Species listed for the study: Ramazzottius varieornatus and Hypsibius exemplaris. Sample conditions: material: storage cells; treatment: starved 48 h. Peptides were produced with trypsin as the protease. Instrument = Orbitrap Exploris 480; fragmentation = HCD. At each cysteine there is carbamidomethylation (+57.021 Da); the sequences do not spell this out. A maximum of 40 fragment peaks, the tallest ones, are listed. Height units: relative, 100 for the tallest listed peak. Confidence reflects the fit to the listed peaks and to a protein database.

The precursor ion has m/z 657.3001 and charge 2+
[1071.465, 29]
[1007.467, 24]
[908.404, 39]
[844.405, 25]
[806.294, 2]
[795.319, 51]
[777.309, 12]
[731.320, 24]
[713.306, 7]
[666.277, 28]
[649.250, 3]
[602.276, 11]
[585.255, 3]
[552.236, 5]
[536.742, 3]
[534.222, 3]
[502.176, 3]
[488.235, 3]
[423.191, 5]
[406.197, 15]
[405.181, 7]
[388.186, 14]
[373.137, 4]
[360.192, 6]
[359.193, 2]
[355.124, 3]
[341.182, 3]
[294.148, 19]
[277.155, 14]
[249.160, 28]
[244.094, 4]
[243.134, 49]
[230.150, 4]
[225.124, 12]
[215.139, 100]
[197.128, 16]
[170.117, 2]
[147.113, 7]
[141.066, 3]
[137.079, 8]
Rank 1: ELYLENEEM(ox)K
Reliability: very high, 99%
Monoisotopic mass: 1312.5857 Da; Error: -0.0 ppm; Share of listed intensity explained: 91%; Cleavages seen: 8 of 9; Observed mass: 1312.586 Da
Assigned peaks: y1+ at 147.11, a2+ at 215.14, b2-H2O+ at 225.12, y2-CH4SO+ at 230.15, b2+ at 243.13, int. EN at 244.09, int. LY-CO at 249.16, int. LY at 277.16, y2+ at 294.15, int. ENE-H2O at 355.12, y3-CH4SO+ at 359.19, int. ENE at 373.14, b3-H2O+ at 388.19, y3-H2O+ at 405.18, b3+ at 406.20, y3+ at 423.19, y4-CH4SO+ at 488.24, int. ENEE at 502.18, y4-H2O+ at 534.22, y4+ at 552.24, y5-CH4SO+ at 602.28, y5-NH3+ at 649.25, y5+ at 666.28, y6-CH4SO+ at 731.32, y6-H2O+ at 777.31, y6+ at 795.32, y7-CH4SO+ at 844.41, y7+ at 908.40, y8-CH4SO+ at 1007.47, y8+ at 1071.47